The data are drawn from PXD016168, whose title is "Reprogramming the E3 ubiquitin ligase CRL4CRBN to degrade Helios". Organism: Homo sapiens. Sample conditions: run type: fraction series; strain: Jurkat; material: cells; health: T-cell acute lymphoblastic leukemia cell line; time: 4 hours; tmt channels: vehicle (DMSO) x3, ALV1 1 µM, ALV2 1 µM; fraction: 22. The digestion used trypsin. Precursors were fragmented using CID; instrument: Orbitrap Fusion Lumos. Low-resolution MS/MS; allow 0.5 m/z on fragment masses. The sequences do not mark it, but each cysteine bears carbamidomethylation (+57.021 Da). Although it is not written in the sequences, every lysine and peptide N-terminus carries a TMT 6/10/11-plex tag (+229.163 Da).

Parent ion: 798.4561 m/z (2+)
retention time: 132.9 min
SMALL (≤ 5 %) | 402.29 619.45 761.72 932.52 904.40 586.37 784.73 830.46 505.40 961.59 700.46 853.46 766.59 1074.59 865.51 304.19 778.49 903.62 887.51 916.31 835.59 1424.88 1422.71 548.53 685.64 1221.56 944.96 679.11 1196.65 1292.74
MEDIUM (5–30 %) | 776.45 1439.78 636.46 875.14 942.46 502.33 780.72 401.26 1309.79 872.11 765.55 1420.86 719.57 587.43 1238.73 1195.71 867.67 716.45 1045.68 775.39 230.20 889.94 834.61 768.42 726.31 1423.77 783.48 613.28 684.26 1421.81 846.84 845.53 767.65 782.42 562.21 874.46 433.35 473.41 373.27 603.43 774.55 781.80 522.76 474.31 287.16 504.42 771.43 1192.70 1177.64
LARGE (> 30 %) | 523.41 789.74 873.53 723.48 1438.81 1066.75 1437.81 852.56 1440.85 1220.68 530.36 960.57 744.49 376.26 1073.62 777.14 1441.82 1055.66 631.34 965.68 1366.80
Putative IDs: {"GNETIESIFK": "high, 99%"}
Modified residues: only the fixed ones
Mass error: +0.3 ppm
Share of listed intensity explained: 60%
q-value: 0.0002
Source protein: Bridge-like lipid transfer protein family member 3B (BLTP3B, A0JNW5)
Species: Homo sapiens
Neutral mass: 1594.898 Da
Stretches of unproven order: none
Matched peaks: 376.26: y1; 523.41: y2; 636.46: y3; 723.48: y4; 852.56: y5; 965.68: y6; 1066.75: y7; 1195.71: y8; 1309.79: y9; 287.16: b1; 401.26: b2; 530.36: b3; 631.34: b4; 744.49: b5; 873.53: b6; 960.57: b7; 1073.62: b8; 1220.68: b9; 619.45: y3-NH3; 834.61: y5-H2O; 1177.64: y8-H2O; 1292.74: y9-NH3; 613.28: b4-H2O; 942.46: b7-H2O; 1055.66: b8-H2O; 373.27: a2; 502.33: a3; 603.43: a4; 716.45: a5; 845.53: a6; 932.52: a7; 1192.70: a9; 789.74: precursor-H2O 2+; 402.29: b2 13C; 853.46: y5 13C; 874.46: b6 13C; 961.59: b7 13C; 1074.59: b8 13C; 1196.65: y8 13C; 1221.56: b9 13C